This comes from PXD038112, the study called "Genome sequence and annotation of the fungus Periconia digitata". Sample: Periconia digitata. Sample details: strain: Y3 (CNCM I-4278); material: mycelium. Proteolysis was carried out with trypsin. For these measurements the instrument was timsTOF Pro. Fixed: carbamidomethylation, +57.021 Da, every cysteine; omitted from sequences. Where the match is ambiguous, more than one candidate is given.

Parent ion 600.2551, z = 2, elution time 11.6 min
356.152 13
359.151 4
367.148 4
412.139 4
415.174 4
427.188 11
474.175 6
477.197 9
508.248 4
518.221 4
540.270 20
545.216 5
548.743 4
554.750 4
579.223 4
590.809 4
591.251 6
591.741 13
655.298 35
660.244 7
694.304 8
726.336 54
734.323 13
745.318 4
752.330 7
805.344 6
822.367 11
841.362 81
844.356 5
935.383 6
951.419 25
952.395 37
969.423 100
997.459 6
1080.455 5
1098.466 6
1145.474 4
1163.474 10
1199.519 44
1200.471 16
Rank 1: TEQDADLAHAE, very strong
Molecular formula: C48H74N14O22
Calculated mass: 1198.5102 Da
Error: -12.1 ppm
Bond coverage: 8 of 10
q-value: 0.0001
Source protein: Eukaryotic translation initiation factor 3 subunit J (HCR1, A0A9W4XUU4)
Position in protein: 114-124
Species: Periconia digitata
Neutral mass: 1198.496 Da
Order not shown by the fragments: H9-E11
Peaks accounted for: 969.42 -> y9, 841.36 -> y8, 726.34 -> y7, 952.40 -> y9-NH3, 655.30 -> y6, 951.42 -> y9-H2O, 540.27 -> y5, 356.15 -> y3, 591.74 -> precursor-NH3++, 427.19 -> y4, 660.24 -> b6, 1098.47 -> y10, 591.25 -> precursor-H2O++, 474.18 -> b4, 1080.46 -> y10-H2O, 545.22 -> b5, 844.36 -> b8, 359.15 -> b3, 518.22 -> b10-NH3++